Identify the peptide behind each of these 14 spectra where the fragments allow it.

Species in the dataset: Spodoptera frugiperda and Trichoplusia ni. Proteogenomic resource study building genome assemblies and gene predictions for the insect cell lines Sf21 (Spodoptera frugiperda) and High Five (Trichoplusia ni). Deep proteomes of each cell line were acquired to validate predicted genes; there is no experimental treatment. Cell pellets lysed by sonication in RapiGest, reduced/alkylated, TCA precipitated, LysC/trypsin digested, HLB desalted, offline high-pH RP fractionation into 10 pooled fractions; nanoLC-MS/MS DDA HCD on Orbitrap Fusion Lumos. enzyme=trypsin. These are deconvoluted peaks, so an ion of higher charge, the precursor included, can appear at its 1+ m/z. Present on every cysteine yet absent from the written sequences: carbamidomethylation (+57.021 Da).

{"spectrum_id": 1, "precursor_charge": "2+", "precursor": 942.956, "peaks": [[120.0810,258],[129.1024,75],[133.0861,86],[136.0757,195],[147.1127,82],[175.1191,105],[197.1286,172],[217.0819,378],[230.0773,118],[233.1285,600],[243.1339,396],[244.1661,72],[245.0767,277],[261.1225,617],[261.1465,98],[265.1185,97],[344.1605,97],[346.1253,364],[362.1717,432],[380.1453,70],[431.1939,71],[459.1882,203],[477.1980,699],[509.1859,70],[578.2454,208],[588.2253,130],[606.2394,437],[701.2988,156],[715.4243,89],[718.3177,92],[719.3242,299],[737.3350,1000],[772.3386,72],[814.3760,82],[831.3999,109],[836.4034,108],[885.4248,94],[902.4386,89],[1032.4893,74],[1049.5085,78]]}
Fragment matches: 120.0810 imm(F); 136.0757 imm(Y); 243.1339 y2-H2O; 261.1465 y2; 344.1605 internal PYT-H2O; 346.1253 internal TDE; 362.1717 internal PYT; 380.1453 internal YTD; 477.1980 internal PYTD; 509.1859 internal YTDE; 606.2394 internal PYTDE; 701.2988 b8-NH3; 718.3177 b8; 719.3242 y6-H2O; 737.3350 y6; 814.3760 b9-NH3; 831.3999 b9; 836.4034 y7; 902.4386 b10; 1032.4893 b11-NH3; 1049.5085 b11
Putative IDs:
1. LSM[Oxidation]GAAGNLAFVPYTDEL (prob. 90%)

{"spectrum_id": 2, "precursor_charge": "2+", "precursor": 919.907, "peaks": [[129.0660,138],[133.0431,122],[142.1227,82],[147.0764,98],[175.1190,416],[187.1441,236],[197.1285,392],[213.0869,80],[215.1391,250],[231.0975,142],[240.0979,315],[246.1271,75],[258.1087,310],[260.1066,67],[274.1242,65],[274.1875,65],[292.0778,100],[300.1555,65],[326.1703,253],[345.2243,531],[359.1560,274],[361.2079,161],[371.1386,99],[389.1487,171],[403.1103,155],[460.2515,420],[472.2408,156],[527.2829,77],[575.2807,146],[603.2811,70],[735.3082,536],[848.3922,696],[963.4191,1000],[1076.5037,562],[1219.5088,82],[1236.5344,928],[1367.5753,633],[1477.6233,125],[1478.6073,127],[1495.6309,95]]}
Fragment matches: 133.0431 imm(C(cam)); 175.1190 y1; 187.1441 a2; 197.1285 b2-H2O; 213.0869 internal TE-H2O; 215.1391 b2; 231.0975 internal TE; 240.0979 internal EQ-H2O; 246.1271 internal CI-CO; 258.1087 internal EQ; 260.1066 internal QM; 274.1242 internal CI; 274.1875 y2; 292.0778 internal MC; 326.1703 b3-H2O; 345.2243 y3; 359.1560 internal TEQ; 371.1386 internal EQM-H2O; 389.1487 internal EQM; 460.2515 y4; 472.2408 b4; 575.2807 y5; 603.2811 b5; 735.3082 y6; 848.3922 y7; 963.4191 y8; 1076.5037 y9; 1219.5088 y10-NH3; 1236.5344 y10; 1367.5753 y11; 1477.6233 y12-H2O; 1478.6073 y12-NH3; 1495.6309 y12
Putative IDs:
1. LTEQMCIDICDDAVR (prob. 99%)

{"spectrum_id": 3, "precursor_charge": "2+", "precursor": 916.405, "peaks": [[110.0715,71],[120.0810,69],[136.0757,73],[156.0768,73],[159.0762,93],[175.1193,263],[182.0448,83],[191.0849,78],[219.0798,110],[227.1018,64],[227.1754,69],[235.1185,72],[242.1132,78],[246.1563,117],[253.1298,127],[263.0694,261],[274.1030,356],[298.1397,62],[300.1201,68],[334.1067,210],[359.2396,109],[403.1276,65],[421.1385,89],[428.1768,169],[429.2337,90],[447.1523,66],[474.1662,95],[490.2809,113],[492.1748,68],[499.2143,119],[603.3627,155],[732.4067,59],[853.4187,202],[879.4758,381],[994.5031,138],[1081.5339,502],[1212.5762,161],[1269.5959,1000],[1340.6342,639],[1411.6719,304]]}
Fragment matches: 120.0810 imm(F); 159.0762 b2; 175.1193 y1; 191.0849 internal M[Oxidation]A-CO; 219.0798 internal M[Oxidation]A; 246.1563 y2; 263.0694 internal DM[Oxidation]; 274.1030 b3; 334.1067 internal ADM[Oxidation]; 359.2396 y3; 403.1276 b4-H2O; 421.1385 b4; 428.1768 b5-CH4SO; 474.1662 b5-H2O; 490.2809 y4; 492.1748 b5; 499.2143 b6-CH4SO; 603.3627 y5; 732.4067 y6; 879.4758 y7; 994.5031 y8; 1081.5339 y9; 1212.5762 y10; 1269.5959 y11; 1340.6342 y12; 1411.6719 y13
Putative IDs:
1. SADM[Oxidation]AAGMSDFELMLAR (prob. 99%)

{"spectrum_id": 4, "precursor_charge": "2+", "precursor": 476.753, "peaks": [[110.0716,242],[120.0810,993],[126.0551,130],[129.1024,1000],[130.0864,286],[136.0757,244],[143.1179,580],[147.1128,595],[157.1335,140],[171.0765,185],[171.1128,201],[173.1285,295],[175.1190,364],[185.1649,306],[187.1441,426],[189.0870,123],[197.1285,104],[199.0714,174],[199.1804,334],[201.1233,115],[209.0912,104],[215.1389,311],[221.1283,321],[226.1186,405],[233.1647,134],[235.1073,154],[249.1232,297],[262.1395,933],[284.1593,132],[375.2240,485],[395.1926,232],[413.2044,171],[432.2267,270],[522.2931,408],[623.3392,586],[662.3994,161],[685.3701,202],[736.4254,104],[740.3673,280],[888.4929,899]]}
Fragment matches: 120.0810 imm(F); 129.1024 y1-H2O; 130.0864 y1-NH3; 147.1128 y1; 189.0870 a2; 199.0714 b2-H2O; 262.1395 y2; 375.2240 y3; 413.2044 b4-H2O; 522.2931 y4; 623.3392 y5; 736.4254 y6
Putative IDs:
1. ESITFLDK (prob. 99%)

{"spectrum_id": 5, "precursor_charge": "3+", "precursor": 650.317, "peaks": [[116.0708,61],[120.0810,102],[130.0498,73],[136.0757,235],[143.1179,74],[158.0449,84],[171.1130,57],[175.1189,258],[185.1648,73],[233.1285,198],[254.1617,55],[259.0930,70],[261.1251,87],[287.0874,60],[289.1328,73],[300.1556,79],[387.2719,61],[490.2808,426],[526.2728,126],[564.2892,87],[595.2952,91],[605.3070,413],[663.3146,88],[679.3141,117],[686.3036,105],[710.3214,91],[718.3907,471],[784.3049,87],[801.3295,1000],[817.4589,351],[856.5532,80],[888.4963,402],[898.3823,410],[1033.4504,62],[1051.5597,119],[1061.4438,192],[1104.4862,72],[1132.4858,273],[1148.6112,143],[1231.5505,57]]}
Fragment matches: 136.0757 imm(Y); 143.1179 internal AV-CO; 171.1130 internal AV; 175.1189 y1; 233.1285 internal PY-CO; 254.1617 b2; 261.1251 internal PY; 289.1328 y2-NH3; 300.1556 internal IDA; 490.2808 y4; 526.2728 b5; 605.3070 y5; 686.3036 b6; 718.3907 y6; 784.3049 b7-NH3; 801.3295 b7; 817.4589 y7; 888.4963 y8; 898.3823 b8; 1033.4504 a9; 1051.5597 y9; 1061.4438 b9; 1104.4862 a10; 1132.4858 b10; 1148.6112 y10; 1231.5505 b11
Putative IDs:
1. RPASNCDPYAVIDALMR (prob. 99%)

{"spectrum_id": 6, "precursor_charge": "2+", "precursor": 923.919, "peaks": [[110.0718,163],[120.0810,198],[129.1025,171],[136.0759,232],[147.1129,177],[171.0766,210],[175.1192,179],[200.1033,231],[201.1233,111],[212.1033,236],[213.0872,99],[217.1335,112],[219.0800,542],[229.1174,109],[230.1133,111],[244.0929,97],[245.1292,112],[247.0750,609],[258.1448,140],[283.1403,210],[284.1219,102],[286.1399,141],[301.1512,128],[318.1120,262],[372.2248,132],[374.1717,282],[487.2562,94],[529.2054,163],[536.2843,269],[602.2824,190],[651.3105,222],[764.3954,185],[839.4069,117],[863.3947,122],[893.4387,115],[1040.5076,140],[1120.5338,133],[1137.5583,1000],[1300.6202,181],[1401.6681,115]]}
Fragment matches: 120.0810 imm(F); 129.1025 y1-H2O; 136.0759 imm(Y); 147.1129 y1; 200.1033 internal AQ; 201.1233 internal LD-CO; 212.1033 internal QT-H2O; 217.1335 internal PF-CO; 219.0800 a2; 229.1174 internal LD; 230.1133 internal QT; 245.1292 internal PF; 247.0750 b2; 258.1448 y2-NH3; 283.1403 internal AQT-H2O; 301.1512 internal AQT; 318.1120 b3; 374.1717 internal PFE; 487.2562 internal PFEL; 529.2054 b5-H2O; 536.2843 y4; 602.2824 internal PFELD; 651.3105 y5; 764.3954 y6; 893.4387 y7; 1040.5076 y8; 1120.5338 y9-NH3; 1137.5583 y9; 1300.6202 y10; 1401.6681 y11
Putative IDs:
1. DMAQTYPFELDNFQK (prob. 99%)

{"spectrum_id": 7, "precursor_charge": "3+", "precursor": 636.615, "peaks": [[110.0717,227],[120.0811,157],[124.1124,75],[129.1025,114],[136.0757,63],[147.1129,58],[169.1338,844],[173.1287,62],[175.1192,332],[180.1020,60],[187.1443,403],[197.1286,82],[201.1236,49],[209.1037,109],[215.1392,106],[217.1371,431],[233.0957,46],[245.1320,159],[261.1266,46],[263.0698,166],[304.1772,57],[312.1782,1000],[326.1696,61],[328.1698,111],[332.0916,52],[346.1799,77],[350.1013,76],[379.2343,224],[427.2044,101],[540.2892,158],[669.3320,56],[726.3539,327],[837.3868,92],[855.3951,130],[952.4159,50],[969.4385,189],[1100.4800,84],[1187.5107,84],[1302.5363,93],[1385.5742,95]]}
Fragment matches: 110.0717 imm(H); 175.1192 y1; 187.1443 internal TI-CO; 197.1286 internal TI-H2O; 215.1392 internal TI; 217.1371 a2; 233.0957 internal MT; 245.1320 b2; 261.1266 internal IM[Oxidation]; 263.0698 internal M[Oxidation]D; 312.1782 y2; 328.1698 b3-H2O; 332.0916 internal M[Oxidation]DS-H2O; 346.1799 b3; 350.1013 internal M[Oxidation]DS; 427.2044 y3; 540.2892 y4; 669.3320 y5; 726.3539 y6; 837.3868 y7-H2O; 855.3951 y7; 952.4159 y8-NH3; 969.4385 y8; 1100.4800 y9; 1187.5107 y10; 1302.5363 y11; 1385.5742 y12-CH4SO
Putative IDs:
1. LMTIM[Oxidation]DSMNEGELDHR (prob. 99%)

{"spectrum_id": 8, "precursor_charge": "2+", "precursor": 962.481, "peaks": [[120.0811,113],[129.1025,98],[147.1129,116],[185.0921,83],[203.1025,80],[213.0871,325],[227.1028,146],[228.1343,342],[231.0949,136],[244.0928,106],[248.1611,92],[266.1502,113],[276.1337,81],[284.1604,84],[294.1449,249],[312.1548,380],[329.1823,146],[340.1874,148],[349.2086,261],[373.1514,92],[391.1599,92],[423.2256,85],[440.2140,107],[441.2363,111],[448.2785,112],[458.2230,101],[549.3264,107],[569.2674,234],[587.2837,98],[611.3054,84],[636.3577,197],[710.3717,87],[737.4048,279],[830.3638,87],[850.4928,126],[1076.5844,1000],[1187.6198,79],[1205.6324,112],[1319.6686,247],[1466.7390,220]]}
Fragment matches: 120.0811 imm(F); 129.1025 y1-H2O; 147.1129 y1; 203.1025 a2; 213.0871 b2-H2O; 227.1028 internal EP; 228.1343 internal VQ; 231.0949 b2; 244.0928 internal NE; 248.1611 y2; 276.1337 internal QF; 312.1548 b3-H2O; 329.1823 internal TVQ; 340.1874 internal PEI; 349.2086 y3; 373.1514 internal FNE-H2O; 391.1599 internal FNE; 440.2140 b4-H2O; 441.2363 internal PEIT; 448.2785 y4; 458.2230 b4; 549.3264 y5; 587.2837 b5-H2O; 636.3577 y6; 737.4048 y7; 830.3638 b7-H2O; 850.4928 y8; 1076.5844 y10; 1187.6198 y11-H2O; 1205.6324 y11; 1319.6686 y12; 1466.7390 y13
Putative IDs:
1. ETVQFNEPEITSTVTTK (prob. 99%)

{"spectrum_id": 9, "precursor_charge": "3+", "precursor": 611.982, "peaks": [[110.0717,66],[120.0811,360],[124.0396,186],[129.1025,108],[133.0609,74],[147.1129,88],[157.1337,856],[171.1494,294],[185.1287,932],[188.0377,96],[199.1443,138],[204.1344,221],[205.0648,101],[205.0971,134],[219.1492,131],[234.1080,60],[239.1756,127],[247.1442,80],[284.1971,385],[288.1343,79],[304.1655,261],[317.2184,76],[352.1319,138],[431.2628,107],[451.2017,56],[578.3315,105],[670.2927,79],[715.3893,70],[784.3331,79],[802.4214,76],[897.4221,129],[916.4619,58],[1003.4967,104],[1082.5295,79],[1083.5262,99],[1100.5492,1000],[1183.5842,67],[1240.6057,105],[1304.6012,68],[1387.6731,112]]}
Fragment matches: 110.0717 imm(H); 120.0811 imm(F); 129.1025 y1-H2O; 147.1129 y1; 157.1337 a2; 171.1494 internal VV-CO; 185.1287 b2; 199.1443 internal VV; 204.1344 y2; 205.0648 internal GM[Oxidation]; 205.0971 internal FG; 219.1492 internal VF-CO; 247.1442 internal VF; 284.1971 b3; 304.1655 internal VFG; 317.2184 y3; 352.1319 internal FGM[Oxidation]; 431.2628 y4; 451.2017 internal VFGM[Oxidation]; 578.3315 y5; 670.2927 internal PSNSHF; 715.3893 y6; 802.4214 y7; 916.4619 y8; 1003.4967 y9; 1082.5295 y10-H2O; 1083.5262 y10-NH3; 1100.5492 y10; 1183.5842 y11-CH4SO; 1240.6057 y12-CH4SO; 1304.6012 y12; 1387.6731 y13-CH4SO
Putative IDs:
1. ALVVFGM[Oxidation]PSNSHFNLGK (prob. 99%)

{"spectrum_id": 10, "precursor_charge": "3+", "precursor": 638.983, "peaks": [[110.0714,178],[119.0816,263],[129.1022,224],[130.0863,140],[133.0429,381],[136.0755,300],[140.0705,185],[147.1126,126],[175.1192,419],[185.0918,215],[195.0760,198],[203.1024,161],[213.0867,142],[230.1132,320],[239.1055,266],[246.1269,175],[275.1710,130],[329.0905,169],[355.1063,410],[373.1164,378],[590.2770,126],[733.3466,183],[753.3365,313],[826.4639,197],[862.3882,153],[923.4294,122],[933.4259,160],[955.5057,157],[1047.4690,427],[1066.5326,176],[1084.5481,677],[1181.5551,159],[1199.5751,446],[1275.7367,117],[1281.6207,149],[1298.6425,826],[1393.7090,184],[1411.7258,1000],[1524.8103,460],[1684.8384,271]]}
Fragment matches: 110.0714 imm(H); 133.0429 imm(C(cam)); 175.1192 y1; 203.1024 a2; 213.0867 b2-H2O; 373.1164 b3-H2O; 826.4639 y7; 955.5057 y8; 1066.5326 y9-H2O; 1084.5481 y9; 1181.5551 y10-H2O; 1199.5751 y10; 1281.6207 y11-NH3; 1298.6425 y11; 1393.7090 y12-H2O; 1411.7258 y12; 1524.8103 y13; 1684.8384 y14
Putative IDs:
1. ETCLLVDEEHTSAVRR (prob. 99%)

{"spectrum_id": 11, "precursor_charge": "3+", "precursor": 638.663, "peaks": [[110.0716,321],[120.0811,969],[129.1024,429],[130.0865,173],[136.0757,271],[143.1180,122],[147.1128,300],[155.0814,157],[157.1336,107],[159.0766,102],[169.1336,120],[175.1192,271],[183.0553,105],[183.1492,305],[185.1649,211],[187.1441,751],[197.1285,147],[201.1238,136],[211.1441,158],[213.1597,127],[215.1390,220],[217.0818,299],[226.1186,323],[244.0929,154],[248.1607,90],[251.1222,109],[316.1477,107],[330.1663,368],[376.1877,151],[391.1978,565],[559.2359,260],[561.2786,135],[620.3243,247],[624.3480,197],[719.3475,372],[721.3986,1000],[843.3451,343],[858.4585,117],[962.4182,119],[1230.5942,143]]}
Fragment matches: 110.0716 imm(H); 175.1192 y1; 187.1441 a2; 197.1285 b2-H2O; 215.1390 b2; 624.3480 y6; 721.3986 y7; 858.4585 y8; 1230.5942 y11
Putative IDs:
1. TLQDLLDQEHPPPAPSR (prob. 90%)

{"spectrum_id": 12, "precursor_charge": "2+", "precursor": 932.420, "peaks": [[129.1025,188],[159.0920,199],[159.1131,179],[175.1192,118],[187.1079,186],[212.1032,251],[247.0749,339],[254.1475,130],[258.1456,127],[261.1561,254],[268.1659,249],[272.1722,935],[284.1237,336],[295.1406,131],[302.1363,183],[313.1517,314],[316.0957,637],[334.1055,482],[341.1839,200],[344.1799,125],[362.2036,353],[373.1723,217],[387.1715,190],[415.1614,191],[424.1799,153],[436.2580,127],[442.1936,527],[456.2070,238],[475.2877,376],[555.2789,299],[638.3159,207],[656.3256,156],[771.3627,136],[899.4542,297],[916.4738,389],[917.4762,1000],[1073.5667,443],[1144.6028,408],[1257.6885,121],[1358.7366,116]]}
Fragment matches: 129.1025 a2; 159.0920 imm(W); 175.1192 y1; 272.1722 y2
Putative IDs:
1. VGSCAAPDTTSLMWDPR (prob. 60%)
2. KSSSFSESSSSESSERR (prob. 15%)
The fragments do not clearly separate these candidates.

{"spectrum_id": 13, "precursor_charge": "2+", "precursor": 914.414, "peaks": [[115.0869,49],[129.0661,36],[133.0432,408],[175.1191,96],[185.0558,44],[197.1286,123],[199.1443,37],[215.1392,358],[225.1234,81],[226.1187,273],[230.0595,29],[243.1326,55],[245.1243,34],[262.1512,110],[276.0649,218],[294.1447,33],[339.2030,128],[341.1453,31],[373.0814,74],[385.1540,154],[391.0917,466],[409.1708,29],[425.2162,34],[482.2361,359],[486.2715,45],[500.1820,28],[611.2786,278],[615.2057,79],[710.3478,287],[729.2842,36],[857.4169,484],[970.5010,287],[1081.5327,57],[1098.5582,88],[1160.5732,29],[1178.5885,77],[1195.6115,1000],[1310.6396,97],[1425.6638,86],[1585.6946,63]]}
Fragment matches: 133.0432 imm(C(cam)); 175.1191 y1; 215.1392 a2; 225.1234 b2-H2O; 226.1187 internal PQ; 243.1326 b2; 245.1243 y2-NH3; 262.1512 y2; 276.0649 internal CD; 339.2030 internal PQL; 341.1453 internal DPQ; 385.1540 b3-H2O; 391.0917 internal CDD; 425.2162 y3; 482.2361 y4; 486.2715 internal PQLF; 500.1820 b4-H2O; 611.2786 y5; 615.2057 b5-H2O; 710.3478 y6; 857.4169 y7; 970.5010 y8; 1081.5327 y9-NH3; 1098.5582 y9; 1178.5885 y10-NH3; 1195.6115 y10; 1310.6396 y11; 1425.6638 y12; 1585.6946 y13
Putative IDs:
1. EICDDPQLFVEGYSR (prob. 99%)

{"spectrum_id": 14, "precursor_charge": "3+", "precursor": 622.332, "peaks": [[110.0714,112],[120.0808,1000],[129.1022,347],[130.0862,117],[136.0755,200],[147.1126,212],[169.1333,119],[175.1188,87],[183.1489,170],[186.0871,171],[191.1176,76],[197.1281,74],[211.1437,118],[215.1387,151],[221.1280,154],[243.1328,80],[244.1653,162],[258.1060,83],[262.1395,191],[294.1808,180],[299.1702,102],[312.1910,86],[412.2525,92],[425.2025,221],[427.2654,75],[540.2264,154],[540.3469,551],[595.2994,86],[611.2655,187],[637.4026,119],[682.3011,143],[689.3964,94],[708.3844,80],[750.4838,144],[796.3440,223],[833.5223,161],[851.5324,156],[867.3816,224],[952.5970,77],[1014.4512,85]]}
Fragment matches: 120.0808 b2-H2O^2; 129.1022 y1-H2O; 130.0862 y1-NH3; 136.0755 imm(Y); 147.1126 y1; 183.1489 internal LP-CO; 186.0871 internal QG; 197.1281 internal LT-H2O; 211.1437 internal LP; 215.1387 internal LT; 258.1060 internal AAD; 262.1395 y2; 294.1808 internal PLT-H2O; 299.1702 internal QGL; 312.1910 internal PLT; 412.2525 internal QGLL; 425.2025 y3; 427.2654 b4; 540.2264 y4; 540.3469 b5; 611.2655 y5; 637.4026 b6; 682.3011 y6; 750.4838 b7; 796.3440 y7; 833.5223 b8-H2O; 851.5324 b8; 867.3816 y8; 1014.4512 y9
Putative IDs:
1. KQGLLPLTFANAADYDK (prob. 99%)